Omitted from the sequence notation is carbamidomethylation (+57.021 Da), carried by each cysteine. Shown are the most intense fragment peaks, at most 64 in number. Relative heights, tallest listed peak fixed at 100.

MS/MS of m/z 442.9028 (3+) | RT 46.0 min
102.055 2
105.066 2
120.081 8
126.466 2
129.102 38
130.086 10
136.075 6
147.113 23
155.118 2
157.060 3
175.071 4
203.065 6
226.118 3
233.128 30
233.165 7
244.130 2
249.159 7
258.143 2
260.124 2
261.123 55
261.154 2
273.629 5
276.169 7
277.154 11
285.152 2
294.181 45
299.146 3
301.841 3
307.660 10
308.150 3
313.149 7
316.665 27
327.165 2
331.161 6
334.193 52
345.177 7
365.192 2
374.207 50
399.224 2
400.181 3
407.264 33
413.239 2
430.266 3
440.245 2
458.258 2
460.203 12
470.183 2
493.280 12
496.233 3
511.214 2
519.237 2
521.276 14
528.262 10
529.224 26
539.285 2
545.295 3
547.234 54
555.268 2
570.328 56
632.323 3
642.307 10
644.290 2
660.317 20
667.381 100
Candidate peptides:
1) SDKESLPYLFK (prob. 0.99)
Modified residues: none | Chemical formula: C62H95N13O19 | Theoretical neutral mass: 1325.6867 Da | Precursor error: -0.1 ppm | Explained intensity: 84% | Protein match: HECT-type E3 ubiquitin transferase (SMACR_06263, A0A8S8ZDN5) | Position in protein: 1421-1431 | Species: Sordaria macrospora | Precursor neutral mass: 1325.687 Da | Order not fixed by the main ion series: S1-D2
Annotated peaks:
102.055 imm. E
120.081 imm. F
129.102 y1-H2O
130.086 y1-NH3
136.075 imm. Y
147.113 y1
175.071 a2
203.065 b2
233.128 int PY-CO
244.130 int DK
258.143 int KE
261.123 int PY
276.169 y2-H2O
277.154 y2-NH3
294.181 y2
313.149 b3-H2O
327.165 int KES-H2O
331.161 b3
334.193 y5²⁺
345.177 int KES
374.207 int LPY
407.264 y3
458.258 int KESL
460.203 b4
519.237 a5
521.276 int PYLF
529.224 b5-H2O
547.234 b5
570.328 y4
632.323 a6
642.307 b6-H2O
660.317 b6
667.381 y5

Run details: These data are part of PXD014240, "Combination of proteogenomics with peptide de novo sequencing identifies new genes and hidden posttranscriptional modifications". Taxon: Sordaria macrospora. Sample conditions: strain: R19027 (wild type); genotype: wild type; genome: PRJNA391581; material: mycelium; time: 7 days; medium: BMM liquid medium; method: trypsin digestion, pH 8. The peptides result from digestion with trypsin.